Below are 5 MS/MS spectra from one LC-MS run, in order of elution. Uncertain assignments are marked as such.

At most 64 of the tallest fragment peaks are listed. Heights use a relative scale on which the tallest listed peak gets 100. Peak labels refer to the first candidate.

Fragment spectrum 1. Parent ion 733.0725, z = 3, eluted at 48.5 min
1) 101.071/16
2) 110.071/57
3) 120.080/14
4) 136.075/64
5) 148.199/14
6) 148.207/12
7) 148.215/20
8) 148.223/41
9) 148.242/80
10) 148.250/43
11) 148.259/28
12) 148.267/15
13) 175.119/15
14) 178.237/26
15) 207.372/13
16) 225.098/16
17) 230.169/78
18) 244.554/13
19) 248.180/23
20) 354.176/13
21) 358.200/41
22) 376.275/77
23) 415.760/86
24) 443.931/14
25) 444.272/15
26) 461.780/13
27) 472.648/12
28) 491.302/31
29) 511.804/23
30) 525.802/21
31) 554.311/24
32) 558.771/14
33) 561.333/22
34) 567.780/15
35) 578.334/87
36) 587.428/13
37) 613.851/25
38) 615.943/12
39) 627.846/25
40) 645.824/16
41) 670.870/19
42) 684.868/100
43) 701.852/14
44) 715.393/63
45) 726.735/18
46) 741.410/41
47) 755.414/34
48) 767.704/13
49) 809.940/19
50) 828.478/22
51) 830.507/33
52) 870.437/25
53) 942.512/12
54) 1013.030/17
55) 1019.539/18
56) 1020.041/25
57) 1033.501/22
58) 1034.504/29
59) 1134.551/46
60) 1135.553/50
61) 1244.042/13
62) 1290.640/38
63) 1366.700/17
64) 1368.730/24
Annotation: b9^2 684.868, y3 578.334, b4^2 415.760, cleaved tag 230.169, y1 376.275, imm. Y 136.075, y4 715.393, imm. H 110.071, b10^2 741.410, y4^2 358.200, b4 830.507, y2 491.302, b8^2 627.846, b7^2 554.311, b9 1368.730, y5 828.478, b6^2 525.802, b11^2 809.940, precursor-18^3 726.735, y10 1366.700, HS internal 225.098, b5^2 444.272, imm. F 120.080, b1 587.428, y6 942.512
Top hit: [+229.1629]-K[+229.1629]GAN[+0.9840]GYGFNLHSDK[+229.1629] isolated at M+1
Match probability: 0.90
Elemental formula: C90[13C]12H157N22[15N]3O28 | Theoretical neutral mass: 2195.1944 Da

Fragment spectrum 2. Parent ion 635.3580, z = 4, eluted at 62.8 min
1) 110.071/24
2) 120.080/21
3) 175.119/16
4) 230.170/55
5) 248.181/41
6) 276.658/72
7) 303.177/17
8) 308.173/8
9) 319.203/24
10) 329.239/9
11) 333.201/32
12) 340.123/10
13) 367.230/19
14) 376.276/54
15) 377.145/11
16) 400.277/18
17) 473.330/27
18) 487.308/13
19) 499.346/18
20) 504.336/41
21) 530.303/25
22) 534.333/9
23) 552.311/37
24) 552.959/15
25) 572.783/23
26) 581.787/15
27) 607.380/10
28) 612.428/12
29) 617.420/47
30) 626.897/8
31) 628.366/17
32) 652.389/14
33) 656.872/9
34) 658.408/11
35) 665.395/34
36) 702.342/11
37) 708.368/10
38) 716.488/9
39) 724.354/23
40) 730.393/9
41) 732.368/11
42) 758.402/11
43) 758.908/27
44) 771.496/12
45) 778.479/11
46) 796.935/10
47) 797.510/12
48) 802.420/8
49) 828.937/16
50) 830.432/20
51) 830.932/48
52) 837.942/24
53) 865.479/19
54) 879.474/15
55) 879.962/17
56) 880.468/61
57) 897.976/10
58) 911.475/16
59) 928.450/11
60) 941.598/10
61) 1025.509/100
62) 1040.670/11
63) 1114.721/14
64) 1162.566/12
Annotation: cleaved tag 230.170, y1 376.276, y3 617.420, y2 504.336, b10^2 758.908, b12^2 837.942, imm. H 110.071, imm. F 120.080, b1 367.230, b7^2 628.366, b13^2 911.475, b12-18^2 828.937, y2-17 487.308, b4 702.342, y4 716.488, b8^2 656.872, b9^2 730.393
Top hit: [+229.1629]-HYGDK[+229.1629]PVGM[+15.9949]GGTFVIQK[+229.1629] isolated at M+1
Match probability: 0.99
Elemental formula: C107[13C]12H188N25[15N]3O30S | Theoretical neutral mass: 2536.4081 Da

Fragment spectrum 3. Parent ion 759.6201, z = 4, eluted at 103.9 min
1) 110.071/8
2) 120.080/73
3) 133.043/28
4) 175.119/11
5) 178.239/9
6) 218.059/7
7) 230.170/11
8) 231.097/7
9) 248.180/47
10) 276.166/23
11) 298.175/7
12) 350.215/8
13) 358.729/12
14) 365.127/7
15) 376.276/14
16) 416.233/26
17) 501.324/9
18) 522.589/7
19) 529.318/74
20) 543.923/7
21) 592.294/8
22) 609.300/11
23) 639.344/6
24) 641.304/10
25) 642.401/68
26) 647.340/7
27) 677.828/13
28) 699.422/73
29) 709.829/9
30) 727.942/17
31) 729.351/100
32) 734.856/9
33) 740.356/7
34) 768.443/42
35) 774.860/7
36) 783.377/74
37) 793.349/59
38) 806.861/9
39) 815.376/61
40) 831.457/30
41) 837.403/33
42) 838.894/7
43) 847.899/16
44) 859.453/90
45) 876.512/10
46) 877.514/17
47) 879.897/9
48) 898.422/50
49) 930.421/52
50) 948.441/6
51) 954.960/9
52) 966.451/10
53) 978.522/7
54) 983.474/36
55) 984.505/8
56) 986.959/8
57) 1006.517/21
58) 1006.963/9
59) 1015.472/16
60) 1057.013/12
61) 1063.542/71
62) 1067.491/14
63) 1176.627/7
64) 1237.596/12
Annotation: b6 859.453, b3 529.318, imm. F 120.080, b5 699.422, b8 1063.542, b4 642.401, a6 831.457, imm. C(cam) 133.043, b2 416.233, b7 1006.517, cleaved tag 230.170, y1 175.119, a3 501.324, imm. H 110.071, b9 1176.627, a7 978.522, GC[+57.0215]F internal 365.127
Top hit: [+229.1629]-GELLGC[+57.0215]FGLTEPNHGSDPGSM[+15.9949]ETRAR isolated at M+2
Match probability: 0.50
Competing matches: [+229.1629]-GELLGC[+57.0215]FGLTEPNHGSDP[+15.9949]GSMETRAR isolated at M+2, probability 0.35; other, probability 0.15

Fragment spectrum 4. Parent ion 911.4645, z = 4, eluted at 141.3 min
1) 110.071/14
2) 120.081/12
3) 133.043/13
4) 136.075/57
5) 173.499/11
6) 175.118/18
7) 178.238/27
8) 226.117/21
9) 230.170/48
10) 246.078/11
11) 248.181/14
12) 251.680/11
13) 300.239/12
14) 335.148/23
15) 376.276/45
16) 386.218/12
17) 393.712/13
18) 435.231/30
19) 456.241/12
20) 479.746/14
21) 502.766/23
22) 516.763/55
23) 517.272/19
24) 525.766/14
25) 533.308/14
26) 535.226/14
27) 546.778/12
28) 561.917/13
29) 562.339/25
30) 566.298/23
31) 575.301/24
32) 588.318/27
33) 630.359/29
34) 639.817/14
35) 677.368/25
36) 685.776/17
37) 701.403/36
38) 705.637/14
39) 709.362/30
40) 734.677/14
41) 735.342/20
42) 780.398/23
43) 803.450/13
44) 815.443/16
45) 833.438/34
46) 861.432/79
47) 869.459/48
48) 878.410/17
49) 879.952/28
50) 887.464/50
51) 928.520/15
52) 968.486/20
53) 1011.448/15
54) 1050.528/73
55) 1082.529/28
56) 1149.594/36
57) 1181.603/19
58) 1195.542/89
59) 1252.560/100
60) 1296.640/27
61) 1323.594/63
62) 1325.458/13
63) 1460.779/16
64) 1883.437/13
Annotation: b5 861.432, imm. Y 136.075, cleaved tag 230.170, y1 376.276, b4 701.403, a5 833.438, PPPPQI internal 630.359, y7 1082.529, b3 588.318, y3 562.339, y4 677.368, y6 968.486, y8 1181.603, PPPQI internal 533.308, imm. C(cam) 133.043
Top hit: [+229.1629]-ETQLC[+57.0215]PPPPQIPNAQNMLTTVNYQDGEK[+229.1629] isolated at M+1
Match probability: 0.90
Elemental formula: C152[13C]8H255N39[15N]2O51S2 | Theoretical neutral mass: 3640.8271 Da

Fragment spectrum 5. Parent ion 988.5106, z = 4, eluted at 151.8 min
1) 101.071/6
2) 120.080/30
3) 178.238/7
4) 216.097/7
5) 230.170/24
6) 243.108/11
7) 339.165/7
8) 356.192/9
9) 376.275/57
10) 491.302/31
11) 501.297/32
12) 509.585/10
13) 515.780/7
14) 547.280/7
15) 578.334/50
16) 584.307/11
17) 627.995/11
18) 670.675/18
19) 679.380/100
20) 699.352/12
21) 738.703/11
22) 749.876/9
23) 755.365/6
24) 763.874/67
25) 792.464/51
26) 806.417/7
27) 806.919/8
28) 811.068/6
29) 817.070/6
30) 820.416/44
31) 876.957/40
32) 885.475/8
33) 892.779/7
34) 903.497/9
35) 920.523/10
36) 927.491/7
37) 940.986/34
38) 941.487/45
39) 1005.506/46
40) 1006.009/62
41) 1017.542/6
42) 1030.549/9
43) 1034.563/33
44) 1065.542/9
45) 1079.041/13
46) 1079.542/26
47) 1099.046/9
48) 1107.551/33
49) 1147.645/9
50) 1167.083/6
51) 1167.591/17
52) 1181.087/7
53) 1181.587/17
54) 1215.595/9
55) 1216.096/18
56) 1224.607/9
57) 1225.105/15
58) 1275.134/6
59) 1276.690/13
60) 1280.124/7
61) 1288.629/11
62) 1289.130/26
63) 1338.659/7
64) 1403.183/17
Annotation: y1 376.275, y2 491.302, imm. F 120.080, cleaved tag 230.170, b18^2 1216.096, y22^3 1065.542, b6 903.497, imm. Q 101.071, b18^3 811.068
Top hit: [+229.1629]-ENIVAFDEMIEPYRLHEDDK[+229.1629]EQDIADK[+229.1629] isolated at M+1
Match probability: 0.40
Competing matches: other, probability 0.60

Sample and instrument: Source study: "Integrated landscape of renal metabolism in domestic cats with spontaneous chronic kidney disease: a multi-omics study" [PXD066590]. This one is from Felis catus. Experimental condition: material: kidney cortex. Peptides were produced with trypsin as the protease. Data were collected on Orbitrap Fusion Lumos.